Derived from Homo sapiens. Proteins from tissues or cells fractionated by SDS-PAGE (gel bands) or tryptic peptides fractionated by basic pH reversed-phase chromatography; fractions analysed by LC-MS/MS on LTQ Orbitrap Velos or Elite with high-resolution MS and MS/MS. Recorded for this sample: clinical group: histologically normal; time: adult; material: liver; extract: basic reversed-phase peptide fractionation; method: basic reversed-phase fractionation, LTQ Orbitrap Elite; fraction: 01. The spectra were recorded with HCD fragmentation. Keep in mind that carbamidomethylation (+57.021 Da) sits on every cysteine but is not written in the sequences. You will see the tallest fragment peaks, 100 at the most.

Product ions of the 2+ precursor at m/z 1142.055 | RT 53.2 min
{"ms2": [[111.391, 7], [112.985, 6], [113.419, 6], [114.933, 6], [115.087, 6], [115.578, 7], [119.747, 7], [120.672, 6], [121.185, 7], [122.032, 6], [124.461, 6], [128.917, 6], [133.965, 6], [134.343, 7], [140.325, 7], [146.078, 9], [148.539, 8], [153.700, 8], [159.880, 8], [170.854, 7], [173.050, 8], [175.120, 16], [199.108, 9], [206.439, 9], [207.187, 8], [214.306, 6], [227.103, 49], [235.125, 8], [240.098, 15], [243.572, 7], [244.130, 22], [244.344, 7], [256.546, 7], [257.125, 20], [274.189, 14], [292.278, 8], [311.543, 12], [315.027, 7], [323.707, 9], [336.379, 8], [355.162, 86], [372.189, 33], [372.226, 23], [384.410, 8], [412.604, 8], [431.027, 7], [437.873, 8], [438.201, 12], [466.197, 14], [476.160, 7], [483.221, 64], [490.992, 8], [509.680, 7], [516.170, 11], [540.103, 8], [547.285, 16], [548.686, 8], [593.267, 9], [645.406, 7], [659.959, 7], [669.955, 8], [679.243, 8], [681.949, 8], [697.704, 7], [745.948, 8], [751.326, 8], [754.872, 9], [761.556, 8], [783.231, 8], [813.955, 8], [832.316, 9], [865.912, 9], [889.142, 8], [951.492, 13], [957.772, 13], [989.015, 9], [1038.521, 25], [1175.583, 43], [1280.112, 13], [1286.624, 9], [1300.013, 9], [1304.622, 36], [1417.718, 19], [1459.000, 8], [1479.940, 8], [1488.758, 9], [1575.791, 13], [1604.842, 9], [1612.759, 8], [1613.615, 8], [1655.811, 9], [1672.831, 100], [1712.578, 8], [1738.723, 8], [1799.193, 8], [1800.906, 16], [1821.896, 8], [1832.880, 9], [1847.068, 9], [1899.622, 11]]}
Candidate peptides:
#1 GAPEQQPSALEHSIQYSGEVR [99%]
Calculated mass: 2282.0927 Da; Share of listed intensity explained: 40%
Assignments:
y1: 175.120
y2: 274.189
b4: 355.162
b5-NH3: 466.197
b5: 483.221
y5: 547.285
b6-H2O: 593.267
y8: 951.492
y9: 1038.521
y10: 1175.583
y11-H2O: 1286.624
y11: 1304.622
y12: 1417.718
y13: 1488.758
y14: 1575.791
y15-NH3: 1655.811
y15: 1672.831
y16: 1800.906